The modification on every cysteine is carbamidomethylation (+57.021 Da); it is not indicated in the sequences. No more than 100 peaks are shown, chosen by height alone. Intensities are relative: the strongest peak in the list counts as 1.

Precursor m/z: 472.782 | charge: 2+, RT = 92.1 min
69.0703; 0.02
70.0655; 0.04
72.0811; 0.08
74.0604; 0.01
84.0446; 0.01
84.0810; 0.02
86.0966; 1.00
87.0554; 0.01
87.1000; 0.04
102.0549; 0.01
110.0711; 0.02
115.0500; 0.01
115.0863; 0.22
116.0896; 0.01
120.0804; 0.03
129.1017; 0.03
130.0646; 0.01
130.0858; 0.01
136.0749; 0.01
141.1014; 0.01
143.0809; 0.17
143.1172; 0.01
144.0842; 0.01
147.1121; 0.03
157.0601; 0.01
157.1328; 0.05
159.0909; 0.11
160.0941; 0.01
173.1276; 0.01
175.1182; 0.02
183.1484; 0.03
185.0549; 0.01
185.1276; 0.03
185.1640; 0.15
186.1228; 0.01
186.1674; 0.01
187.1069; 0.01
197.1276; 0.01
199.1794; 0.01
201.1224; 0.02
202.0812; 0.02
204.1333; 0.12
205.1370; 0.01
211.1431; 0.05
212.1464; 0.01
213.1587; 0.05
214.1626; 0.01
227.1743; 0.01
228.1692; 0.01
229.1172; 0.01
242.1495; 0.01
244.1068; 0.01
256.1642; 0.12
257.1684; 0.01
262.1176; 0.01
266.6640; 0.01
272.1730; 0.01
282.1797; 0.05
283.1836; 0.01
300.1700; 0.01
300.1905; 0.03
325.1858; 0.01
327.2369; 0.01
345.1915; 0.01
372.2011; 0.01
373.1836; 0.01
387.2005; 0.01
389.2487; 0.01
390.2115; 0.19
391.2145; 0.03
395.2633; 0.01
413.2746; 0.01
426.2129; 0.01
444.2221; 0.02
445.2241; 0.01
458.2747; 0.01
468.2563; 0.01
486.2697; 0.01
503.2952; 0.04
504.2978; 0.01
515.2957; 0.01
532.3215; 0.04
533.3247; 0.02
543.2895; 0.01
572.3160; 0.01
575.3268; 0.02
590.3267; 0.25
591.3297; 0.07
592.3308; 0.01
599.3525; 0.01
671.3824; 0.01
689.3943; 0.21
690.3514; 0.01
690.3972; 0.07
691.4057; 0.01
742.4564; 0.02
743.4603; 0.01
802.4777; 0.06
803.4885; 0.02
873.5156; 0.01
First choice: AAIVSLWGK
Posterior probability: 0.99
Alternatives: n/a
Formula: C45H73N11O11
Intensity explained: 87%
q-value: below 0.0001
Residues the ladder does not order: none
Assigned peaks:
ion	m/z
immonium V	72.0811
immonium K-NH3	84.0810
immonium L/I	86.0966
immonium L/I isotope	87.1000
a2	115.0863
a2 isotope	116.0896
y1-H2O	129.1017
y1-NH3	130.0858
b2	143.0809
b2 isotope	144.0842
y1	147.1121
internal AI-CO	157.1328
immonium W	159.0909
immonium W isotope	160.0941
internal SL-CO	173.1276
internal AI	185.1276
internal IV-CO	185.1640
y2-H2O	186.1228
internal IV-CO isotope	186.1674
y2-NH3	187.1069
internal SL	201.1224
y2	204.1333
y2 isotope	205.1370
internal IV	213.1587
internal IV isotope	214.1626
a3	228.1692
internal WG	244.1068
b3	256.1642
b3 isotope	257.1684
internal LW-CO	272.1730
internal IVS-H2O	282.1797
internal IVS-H2O isotope	283.1836
internal LW	300.1700
internal IVS	300.1905
y3-H2O	372.2011
y3-NH3	373.1836
internal SLW	387.2005
y3	390.2115
y3 isotope	391.2145
internal IVSL	413.2746
internal SLWG	444.2221
internal SLWG isotope	445.2241
y4-NH3	486.2697
y4	503.2952
y4 isotope	504.2978
y5-H2O	572.3160
y5	590.3267
y5 isotope	591.3297
y5 2nd isotope	592.3308
y6-H2O	671.3824
y6	689.3943
y6 isotope	690.3972
y6 2nd isotope	691.4057
y7	802.4777
y7 isotope	803.4885
y8	873.5156

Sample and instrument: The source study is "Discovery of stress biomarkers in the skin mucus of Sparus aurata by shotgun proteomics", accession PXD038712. Sample species: Sparus aurata. The sample: material: skin mucus; treatment: hypoxia. Proteins were proteolysed with trypsin. Mass spectrometer: Q Exactive.